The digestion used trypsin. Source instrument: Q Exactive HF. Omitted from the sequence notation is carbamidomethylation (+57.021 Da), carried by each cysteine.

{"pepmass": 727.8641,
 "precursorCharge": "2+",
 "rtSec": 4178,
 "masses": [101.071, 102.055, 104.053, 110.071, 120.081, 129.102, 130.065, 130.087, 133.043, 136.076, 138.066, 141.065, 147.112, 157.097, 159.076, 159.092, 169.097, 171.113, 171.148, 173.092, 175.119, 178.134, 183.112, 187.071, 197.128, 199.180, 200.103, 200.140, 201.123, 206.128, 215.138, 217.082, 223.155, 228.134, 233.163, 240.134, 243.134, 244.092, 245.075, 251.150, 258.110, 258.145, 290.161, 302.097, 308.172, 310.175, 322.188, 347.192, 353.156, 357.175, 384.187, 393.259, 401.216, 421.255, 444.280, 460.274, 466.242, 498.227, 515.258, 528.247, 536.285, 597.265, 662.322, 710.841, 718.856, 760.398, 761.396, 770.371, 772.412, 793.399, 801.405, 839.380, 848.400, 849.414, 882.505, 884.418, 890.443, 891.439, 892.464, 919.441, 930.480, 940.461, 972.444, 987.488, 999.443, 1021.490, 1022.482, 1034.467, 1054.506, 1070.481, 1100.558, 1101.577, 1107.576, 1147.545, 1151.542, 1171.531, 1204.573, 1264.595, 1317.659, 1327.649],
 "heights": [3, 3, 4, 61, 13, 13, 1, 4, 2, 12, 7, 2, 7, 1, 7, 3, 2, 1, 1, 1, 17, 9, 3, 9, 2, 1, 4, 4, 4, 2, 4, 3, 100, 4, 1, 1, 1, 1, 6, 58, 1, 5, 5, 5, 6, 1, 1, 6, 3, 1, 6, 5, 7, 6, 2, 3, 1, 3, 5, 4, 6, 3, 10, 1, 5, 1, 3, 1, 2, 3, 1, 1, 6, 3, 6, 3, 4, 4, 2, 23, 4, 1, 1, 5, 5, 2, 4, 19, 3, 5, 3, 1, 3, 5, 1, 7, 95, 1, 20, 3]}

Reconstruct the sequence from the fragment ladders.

The 2+ precursor ion, m/z 727.8641, has neutral mass 1453.714 Da.

y ions read from the C-terminal end; the starting point is water plus a proton (19.018):
y1 175.119: +156.101 = R
y3 401.216: +226.097 = possibly E + P
y4 515.258: +114.042 = N
y5 662.322: +147.064 = F
y6 848.400: +186.078 = W
y7 919.441: +71.041 = A
y8 1034.467: +115.026 = D
y9 1147.545: +113.078 = L/I
y10 1204.573: +57.028 = G
y11 1317.659: +113.086 = L/I
Last y ion to MH+: 137.06 = H

Take a proton (1.007) as the start and read the b series from the N-terminus:
b2 251.150: +250.143 = possibly H + L/I
b3 308.172: +57.022 = G
b4 421.255: +113.083 = L/I
b5 536.285: +115.030 = D
b7 793.399: +257.114 = possibly A + W, or E + Q
b8 940.461: +147.062 = F
b9 1054.506: +114.045 = N
b10 1151.542: +97.036 = P
From the last b ion to the whole peptide (MH+, less water): 285.17 = an unresolved gap

Across the two ladders, b 1151.542 to the complement of y 175.119: 129.07 = E

The sequence assigned to this spectrum is HIGIDAWFNPER, and its computed mass is 1453.710 Da. Telling L from I takes more than these masses.

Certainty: almost certain
Identified fragments:
immonium E	102.055
immonium H	110.071
immonium F	120.081
int DA-CO	159.076
immonium W	159.092
int IG	171.113
y1	175.119
int DA	187.071
a2	223.155
b2	251.150
b3-H2O	290.161
b3	308.172
int GIDA	357.175
y3-NH3	384.187
a4	393.259
y3	401.216
b4	421.255
y4-NH3	498.227
y4	515.258
b5	536.285
y5	662.322
precursor-H2O²⁺	718.856
b7	793.399
y6	848.400
y7	919.441
b8	940.461
y8	1034.467
b9	1054.506
y9	1147.545
b10	1151.542
y10	1204.573
y11	1317.659